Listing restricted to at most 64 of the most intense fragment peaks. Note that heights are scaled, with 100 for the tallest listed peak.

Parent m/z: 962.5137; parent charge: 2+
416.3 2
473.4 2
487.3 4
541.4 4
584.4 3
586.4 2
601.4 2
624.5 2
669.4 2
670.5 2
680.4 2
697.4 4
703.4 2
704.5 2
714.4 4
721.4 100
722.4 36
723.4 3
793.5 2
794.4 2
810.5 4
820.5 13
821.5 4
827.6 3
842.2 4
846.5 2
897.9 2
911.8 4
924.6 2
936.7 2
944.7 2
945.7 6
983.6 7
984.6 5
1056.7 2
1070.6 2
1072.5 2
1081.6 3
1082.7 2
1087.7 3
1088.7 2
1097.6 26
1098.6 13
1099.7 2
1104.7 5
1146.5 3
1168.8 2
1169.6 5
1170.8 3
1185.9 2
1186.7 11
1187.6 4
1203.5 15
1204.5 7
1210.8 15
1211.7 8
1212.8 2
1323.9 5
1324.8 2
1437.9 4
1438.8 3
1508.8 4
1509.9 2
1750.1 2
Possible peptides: {"LQNMNLINYVPHAQLR": 0.99}
Calculated monoisotopic mass: 1923.0149 Da
Mass error: -1.1 ppm
Explained intensity: 73%
Species: Trypanosoma brucei
Matched peaks:
- 416.3: y3+
- 584.4: b5-NH3+
- 624.5: y5+
- 697.4: b6-NH3+
- 714.4: b6+
- 721.4: y6+
- 722.4: y6+ M+1
- 810.5: b7-NH3+
- 820.5: y7+
- 821.5: y7+ M+1
- 827.6: b7+
- 842.2: y14++
- 924.6: b8-NH3+
- 983.6: y8+
- 984.6: y8+ M+1
- 1087.7: b9-NH3+
- 1088.7: b9-NH3+ M+1
- 1097.6: y9+
- 1098.6: y9+ M+1
- 1104.7: b9+
- 1186.7: b10-NH3+
- 1187.6: b10-NH3+ M+1
- 1210.8: y10+
- 1211.7: y10+ M+1
- 1323.9: y11+
- 1324.8: y11+ M+1
- 1508.8: b13+
- 1509.9: b13+ M+1
- 1750.1: b15+

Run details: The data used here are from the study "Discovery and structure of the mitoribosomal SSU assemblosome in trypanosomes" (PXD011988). The sample was obtained from Trypanosoma brucei brucei TREU927. The sample: strain: TREU927; material: affinity-purified mitoribosomal small subunit assembly intermediate. Digestion of the proteins employed trypsin. The instrument in this experiment was LTQ Orbitrap Elite. Fragments were measured at unit resolution, so match them within 0.5 m/z.